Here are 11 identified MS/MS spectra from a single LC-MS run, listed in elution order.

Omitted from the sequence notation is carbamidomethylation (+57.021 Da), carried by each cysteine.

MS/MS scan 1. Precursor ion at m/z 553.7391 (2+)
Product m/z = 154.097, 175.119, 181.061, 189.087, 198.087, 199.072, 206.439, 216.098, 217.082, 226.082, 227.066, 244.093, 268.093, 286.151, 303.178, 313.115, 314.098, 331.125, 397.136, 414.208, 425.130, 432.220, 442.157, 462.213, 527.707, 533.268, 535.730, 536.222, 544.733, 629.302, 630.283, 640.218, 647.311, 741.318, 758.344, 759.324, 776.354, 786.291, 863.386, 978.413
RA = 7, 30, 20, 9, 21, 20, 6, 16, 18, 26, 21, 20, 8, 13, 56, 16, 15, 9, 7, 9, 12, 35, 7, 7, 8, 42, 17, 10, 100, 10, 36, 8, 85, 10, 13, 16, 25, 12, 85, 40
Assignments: 175.119 = y1 +R, 303.178 = y2 +Q, 432.220 = y3 +E, 533.268 = y4 +T, 647.311 = y5 +N, 776.354 = y6 +E, 863.386 = y7 +S, 978.413 = y8 +D, 244.093 = b2 +QD, 331.125 = b3 +S, 286.151 = y2-NH3, 414.208 = y3-H2O, 629.302 = y5-H2O, 630.283 = y5-NH3, 758.344 = y6-H2O, 759.324 = y6-NH3, 226.082 = b2-H2O, 227.066 = b2-NH3, 313.115 = b3-H2O, 314.098 = b3-NH3, 442.157 = b4-H2O, 786.291 = b7-H2O, 216.098 = a2, 544.733 = precursor-H2O++, 189.087 = int(SE-CO), 199.072 = int(SE-H2O), 217.082 = int(SE)
Candidate: QDSENTEQR
Confidence: 0.99
Other contenders: none
Modifications: none | Explained intensity: 85% | Order not shown by the fragments: none

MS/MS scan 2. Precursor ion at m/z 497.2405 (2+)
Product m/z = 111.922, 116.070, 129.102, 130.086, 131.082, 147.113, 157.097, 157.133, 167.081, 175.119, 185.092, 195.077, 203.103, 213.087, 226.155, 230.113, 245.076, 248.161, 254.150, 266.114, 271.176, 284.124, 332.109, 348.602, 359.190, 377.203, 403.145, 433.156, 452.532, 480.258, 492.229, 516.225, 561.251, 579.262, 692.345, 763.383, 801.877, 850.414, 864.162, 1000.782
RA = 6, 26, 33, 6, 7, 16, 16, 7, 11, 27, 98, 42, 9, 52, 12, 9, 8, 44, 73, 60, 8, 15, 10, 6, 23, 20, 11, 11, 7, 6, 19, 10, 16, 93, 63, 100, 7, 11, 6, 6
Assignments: 147.113 = y1 +K, 248.161 = y2 +T, 377.203 = y3 +E, 492.229 = y4 +D, 579.262 = y5 +S, 692.345 = y6 +L, 763.383 = y7 +A, 850.414 = y8 +S, 129.102 = y1-H2O, 130.086 = y1-NH3, 359.190 = y3-H2O, 561.251 = y5-H2O, 213.087 = b2-H2O, 284.124 = b3-H2O, 116.070 = a1, 203.103 = a2, 245.076 = int(DE), 332.109 = int(SDE), 433.156 = int(SDET)
Candidate: (+42.01)-TSALSDETK
Confidence: 0.99
Other contenders: none
Modifications: acetylation on the N-terminus | Explained intensity: 57% | Order not shown by the fragments: none

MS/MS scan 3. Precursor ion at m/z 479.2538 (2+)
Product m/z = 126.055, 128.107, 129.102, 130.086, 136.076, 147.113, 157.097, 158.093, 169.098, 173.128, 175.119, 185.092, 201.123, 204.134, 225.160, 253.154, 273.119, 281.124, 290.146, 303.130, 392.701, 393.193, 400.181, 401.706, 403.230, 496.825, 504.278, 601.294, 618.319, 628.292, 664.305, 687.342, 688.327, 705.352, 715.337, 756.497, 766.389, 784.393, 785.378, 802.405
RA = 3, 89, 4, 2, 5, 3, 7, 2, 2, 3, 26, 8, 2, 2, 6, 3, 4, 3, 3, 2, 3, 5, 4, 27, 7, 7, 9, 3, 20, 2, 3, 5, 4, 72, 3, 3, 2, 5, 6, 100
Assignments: 175.119 = y1 +R, 290.146 = y2 +D, 403.230 = y3 +L, 504.278 = y4 +T, 618.319 = y5 +N, 705.352 = y6 +S, 802.405 = y7 +P, 401.706 = y7++, 253.154 = b2 +(+42.01)-LP, 158.093 = y1-NH3, 273.119 = y2-NH3, 601.294 = y5-NH3, 687.342 = y6-H2O, 688.327 = y6-NH3, 784.393 = y7-H2O, 785.378 = y7-NH3, 392.701 = y7-H2O++, 393.193 = y7-NH3++, 128.107 = a1, 225.160 = a2, 157.097 = int(PS-CO), 185.092 = int(PS), 303.130 = int(SNT), 400.181 = int(PSNT), 628.292 = int(PSNTLD)
Candidate: (+42.01)-LPSNTLDR
Confidence: 0.99
Other contenders: none
Modifications: acetylation on the N-terminus | Explained intensity: 90% | Order not shown by the fragments: none

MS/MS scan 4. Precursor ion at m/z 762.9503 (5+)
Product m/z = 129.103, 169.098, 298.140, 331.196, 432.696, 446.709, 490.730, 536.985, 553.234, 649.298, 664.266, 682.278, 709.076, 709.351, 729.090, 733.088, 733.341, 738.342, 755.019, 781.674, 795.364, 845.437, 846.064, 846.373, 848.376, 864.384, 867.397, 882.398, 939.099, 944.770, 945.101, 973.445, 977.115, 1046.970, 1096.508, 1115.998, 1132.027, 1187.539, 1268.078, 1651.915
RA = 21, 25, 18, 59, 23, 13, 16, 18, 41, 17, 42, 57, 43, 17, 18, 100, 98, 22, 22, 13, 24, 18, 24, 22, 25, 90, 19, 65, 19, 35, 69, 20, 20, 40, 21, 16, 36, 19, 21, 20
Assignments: 331.196 = y3 +PSK, 845.437 = y7, 709.351 = y12++, 1046.970 = y17++, 1096.508 = y18++ +V, 1132.027 = y19++ +A, 755.019 = y19+++, 1268.078 = y22++ +SGQ, 944.770 = y25+++ +PAE, 977.115 = y26+++ +P, 553.234 = b5, 682.278 = b6 +E, 795.364 = b7 +I, 882.398 = b8 +S, 129.103 = y1-H2O, 973.445 = y16-H2O++, 1187.539 = y20-NH3++, 664.266 = b6-H2O, 864.384 = b8-H2O, 432.696 = b8-H2O++, 169.098 = int(PA), 298.140 = int(PAE), 945.101 = y25+++ iso1
Candidate: EQSHAEISPPAESGQAVEECKEEGEEKQEKEPSK
Confidence: 0.90
Other contenders: none
Modifications: only the fixed ones | Explained intensity: 61% | Order not shown by the fragments: E1-A5, P10-E12, S13-Q15, E18-E22, E23-K27, Q28-E31, P32-K34

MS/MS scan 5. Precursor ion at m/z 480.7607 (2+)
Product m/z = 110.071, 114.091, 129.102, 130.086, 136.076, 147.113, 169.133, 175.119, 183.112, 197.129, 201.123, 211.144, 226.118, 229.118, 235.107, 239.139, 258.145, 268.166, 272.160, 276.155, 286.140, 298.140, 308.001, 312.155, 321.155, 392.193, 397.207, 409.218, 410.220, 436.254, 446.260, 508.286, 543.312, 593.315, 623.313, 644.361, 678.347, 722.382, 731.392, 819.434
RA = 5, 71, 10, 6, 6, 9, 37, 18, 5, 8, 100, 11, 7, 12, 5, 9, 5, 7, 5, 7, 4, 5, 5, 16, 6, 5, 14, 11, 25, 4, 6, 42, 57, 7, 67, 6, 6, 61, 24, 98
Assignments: 175.119 = y1 +R, 409.218 = y3 +AY, 508.286 = y4 +V, 623.313 = y5 +D, 722.382 = y6 +V, 819.434 = y7 +P, 410.220 = y7++, 239.139 = b2 +(+42.01)-VP, 321.155 = y2-NH3, 392.193 = y3-NH3, 114.091 = a1, 211.144 = a2, 169.133 = int(PV-CO), 197.129 = int(PV), 235.107 = int(AY), 286.140 = int(DVA), 312.155 = int(PVD), 136.076 = immonium Y
Candidate: (+42.01)-VPVDVAYR
Confidence: 0.99
Other contenders: none
Modifications: acetylation on the N-terminus | Explained intensity: 62% | Order not shown by the fragments: A6-Y7

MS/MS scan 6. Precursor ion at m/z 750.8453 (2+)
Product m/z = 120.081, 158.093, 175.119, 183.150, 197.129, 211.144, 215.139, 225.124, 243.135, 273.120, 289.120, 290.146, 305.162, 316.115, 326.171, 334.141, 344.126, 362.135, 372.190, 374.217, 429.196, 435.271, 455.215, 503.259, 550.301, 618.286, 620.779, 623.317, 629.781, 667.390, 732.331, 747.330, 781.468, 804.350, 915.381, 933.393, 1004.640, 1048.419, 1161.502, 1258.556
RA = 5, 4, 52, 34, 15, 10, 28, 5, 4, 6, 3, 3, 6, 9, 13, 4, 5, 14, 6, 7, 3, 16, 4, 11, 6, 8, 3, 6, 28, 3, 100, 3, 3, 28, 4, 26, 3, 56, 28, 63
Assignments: 175.119 = y1 +R, 374.217 = y3 +AQ, 503.259 = y4 +E, 618.286 = y5 +D, 747.330 = y6 +E, 804.350 = y7 +G, 933.393 = y8 +E, 1048.419 = y9 +D, 1161.502 = y10 +L, 1258.556 = y11 +P, 629.781 = y11++, 243.135 = b2 +(+42.01)-SI, 158.093 = y1-NH3, 915.381 = y8-H2O, 620.779 = y11-H2O++, 225.124 = b2-H2O, 215.139 = a2, 183.150 = int(IP-CO), 211.144 = int(IP), 316.115 = int(EGE), 326.171 = int(PLD), 455.215 = int(PLDE)
Candidate: (+42.01)-SIPLDEGEDEAQR
Confidence: 0.99
Other contenders: none
Modifications: acetylation on the N-terminus | Explained intensity: 67% | Order not shown by the fragments: S1-I2, A11-Q12

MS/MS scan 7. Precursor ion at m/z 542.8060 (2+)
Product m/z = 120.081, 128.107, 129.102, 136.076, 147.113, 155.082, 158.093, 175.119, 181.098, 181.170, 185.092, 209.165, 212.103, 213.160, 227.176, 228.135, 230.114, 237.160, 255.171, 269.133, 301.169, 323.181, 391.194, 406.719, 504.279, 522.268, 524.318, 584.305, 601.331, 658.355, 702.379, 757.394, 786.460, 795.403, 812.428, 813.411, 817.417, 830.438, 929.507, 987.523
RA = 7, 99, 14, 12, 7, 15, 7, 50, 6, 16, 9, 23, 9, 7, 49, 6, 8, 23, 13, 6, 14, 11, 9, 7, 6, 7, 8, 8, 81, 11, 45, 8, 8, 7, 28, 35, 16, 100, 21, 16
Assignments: 175.119 = y1 +R, 391.194 = y3 +TD, 504.279 = y4 +L, 601.331 = y5 +P, 301.169 = y5++, 702.379 = y6 +T, 830.438 = y7 +Q, 929.507 = y8 +V, 255.171 = b2 +(+42.01)-LV, 158.093 = y1-NH3, 584.305 = y5-NH3, 812.428 = y7-H2O, 813.411 = y7-NH3, 406.719 = y7-H2O++, 237.160 = b2-H2O, 128.107 = a1, 227.176 = a2, 212.103 = int(QT-H2O), 228.135 = int(VQ), 230.114 = int(QT)
Candidate: (+42.01)-LVQTPLTDR
Confidence: 0.99
Other contenders: none
Modifications: acetylation on the N-terminus | Explained intensity: 74% | Order not shown by the fragments: T7-D8

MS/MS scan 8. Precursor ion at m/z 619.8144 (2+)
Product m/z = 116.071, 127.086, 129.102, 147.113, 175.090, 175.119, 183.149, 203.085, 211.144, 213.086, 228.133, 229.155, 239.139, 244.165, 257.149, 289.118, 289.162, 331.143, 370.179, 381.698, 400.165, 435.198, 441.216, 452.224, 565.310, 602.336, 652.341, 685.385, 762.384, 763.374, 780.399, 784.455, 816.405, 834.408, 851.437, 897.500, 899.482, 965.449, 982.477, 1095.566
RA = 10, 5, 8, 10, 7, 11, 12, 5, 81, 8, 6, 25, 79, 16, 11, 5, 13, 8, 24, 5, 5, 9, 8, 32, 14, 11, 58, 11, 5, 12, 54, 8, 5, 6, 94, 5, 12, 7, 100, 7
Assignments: 175.119 = y1 +R, 289.162 = y3 +GG, 452.224 = y4 +Y, 565.310 = y5 +I, 652.341 = y6 +S, 780.399 = y7 +Q, 851.437 = y8 +A, 982.477 = y9 +M, 1095.566 = y10 +L, 257.149 = b2 +(+42.01)-TL, 435.198 = y4-NH3, 762.384 = y7-H2O, 763.374 = y7-NH3, 381.698 = y7-H2O++, 834.408 = y8-NH3, 965.449 = y9-NH3, 239.139 = b2-H2O, 370.179 = b3-H2O, 441.216 = b4-H2O, 116.071 = a1, 229.155 = a2, 175.090 = int(MA-CO), 203.085 = int(MA), 331.143 = int(MAQ)
Candidate: (+42.01)-TLMAQSIYGGR
Confidence: 0.99
Other contenders: none
Modifications: acetylation on the N-terminus | Explained intensity: 74% | Order not shown by the fragments: none

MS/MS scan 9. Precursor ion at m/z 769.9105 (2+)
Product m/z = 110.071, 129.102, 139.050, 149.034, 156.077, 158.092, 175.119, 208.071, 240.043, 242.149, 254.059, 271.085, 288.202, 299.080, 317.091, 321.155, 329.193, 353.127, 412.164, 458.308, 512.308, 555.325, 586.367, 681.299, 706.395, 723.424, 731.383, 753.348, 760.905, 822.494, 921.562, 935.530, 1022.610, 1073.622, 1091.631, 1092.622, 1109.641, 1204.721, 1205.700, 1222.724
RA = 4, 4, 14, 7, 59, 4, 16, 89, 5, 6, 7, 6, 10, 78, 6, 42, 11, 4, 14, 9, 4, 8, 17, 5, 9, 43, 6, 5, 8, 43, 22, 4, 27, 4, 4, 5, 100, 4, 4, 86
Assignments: 175.119 = y1 +R, 288.202 = y2 +I, 458.308 = y4 +GL, 586.367 = y5 +Q, 723.424 = y6 +H, 822.494 = y7 +V, 921.562 = y8 +V, 1022.610 = y9 +T, 1109.641 = y10 +S, 555.325 = y10++, 1222.724 = y11 +I, 317.091 = b2 +(+42.01)-NC, 158.092 = y1-NH3, 706.395 = y6-NH3, 1091.631 = y10-H2O, 1092.622 = y10-NH3, 1204.721 = y11-H2O, 1205.700 = y11-NH3, 299.080 = b2-H2O, 412.164 = b3-H2O, 760.905 = precursor-H2O++, 110.071 = immonium H
Candidate: (+42.01)-NCISTVVHQGLIR
Confidence: 0.99
Other contenders: none
Modifications: acetylation on the N-terminus | Explained intensity: 65% | Order not shown by the fragments: N1-C2, G10-L11

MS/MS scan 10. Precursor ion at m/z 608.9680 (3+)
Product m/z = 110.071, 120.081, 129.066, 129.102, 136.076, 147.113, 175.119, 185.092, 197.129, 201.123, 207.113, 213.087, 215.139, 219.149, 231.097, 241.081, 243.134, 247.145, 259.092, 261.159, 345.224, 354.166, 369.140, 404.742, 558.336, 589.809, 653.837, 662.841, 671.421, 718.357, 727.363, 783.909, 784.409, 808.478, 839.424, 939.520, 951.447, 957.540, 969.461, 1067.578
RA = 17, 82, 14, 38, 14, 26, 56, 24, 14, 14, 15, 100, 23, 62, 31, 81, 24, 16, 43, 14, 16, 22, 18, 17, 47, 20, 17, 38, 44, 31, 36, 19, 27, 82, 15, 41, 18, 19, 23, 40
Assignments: 175.119 = y1 +R, 345.224 = y3 +GL, 558.336 = y5 +NV, 671.421 = y6 +L, 808.478 = y7 +H, 404.742 = y7++, 939.520 = y8 +M, 1067.578 = y9 +Q, 662.841 = y11++ +EQ, 727.363 = y12++ +E, 783.909 = y13++ +L, 259.092 = b2 +(+42.01)-SE, 589.809 = y10-NH3++, 653.837 = y11-H2O++, 718.357 = y12-H2O++, 839.424 = y14-H2O++, 241.081 = b2-H2O, 354.166 = b3-H2O, 231.097 = a2, 215.139 = int(EL-CO), 243.134 = int(EL), 110.071 = immonium H, 784.409 = y13++ iso1
Candidate: (+42.01)-SELEEQQMHLNVGLR
Confidence: 0.99
Other contenders: none
Modifications: acetylation on the N-terminus | Explained intensity: 61% | Order not shown by the fragments: S1-E2, E5-Q6, N11-V12, G13-L14

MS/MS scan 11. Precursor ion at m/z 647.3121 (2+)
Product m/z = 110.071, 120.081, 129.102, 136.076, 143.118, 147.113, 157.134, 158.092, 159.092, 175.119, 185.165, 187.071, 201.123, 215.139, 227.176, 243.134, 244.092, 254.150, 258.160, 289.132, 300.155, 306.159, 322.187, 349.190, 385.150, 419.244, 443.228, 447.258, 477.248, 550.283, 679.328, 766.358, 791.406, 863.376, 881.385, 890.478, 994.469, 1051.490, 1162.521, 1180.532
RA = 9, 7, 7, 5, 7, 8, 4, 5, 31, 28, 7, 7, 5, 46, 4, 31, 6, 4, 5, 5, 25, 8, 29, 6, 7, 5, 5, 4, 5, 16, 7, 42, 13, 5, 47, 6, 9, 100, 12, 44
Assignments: 175.119 = y1 +R, 306.159 = y2 +M, 419.244 = y3 +I, 550.283 = y4 +M, 679.328 = y5 +E, 766.358 = y6 +S, 881.385 = y7 +D, 994.469 = y8 +L, 1051.490 = y9 +G, 1180.532 = y10 +E, 243.134 = b2 +IE, 300.155 = b3 +G, 158.092 = y1-NH3, 289.132 = y2-NH3, 863.376 = y7-H2O, 1162.521 = y10-H2O, 215.139 = a2, 187.071 = int(EG)
Candidate: IEGLDSEMIMR
Confidence: 0.99
Other contenders: none
Modifications: none | Explained intensity: 71% | Order not shown by the fragments: none

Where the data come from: Species of origin: Homo sapiens. Sample conditions: clinical group: histologically normal; time: adult; material: ovary; extract: SDS-PAGE gel protein fractionation; method: gel fractionation, LTQ Orbitrap Elite; fraction: 03. Proteins were proteolysed with trypsin. These are HCD spectra.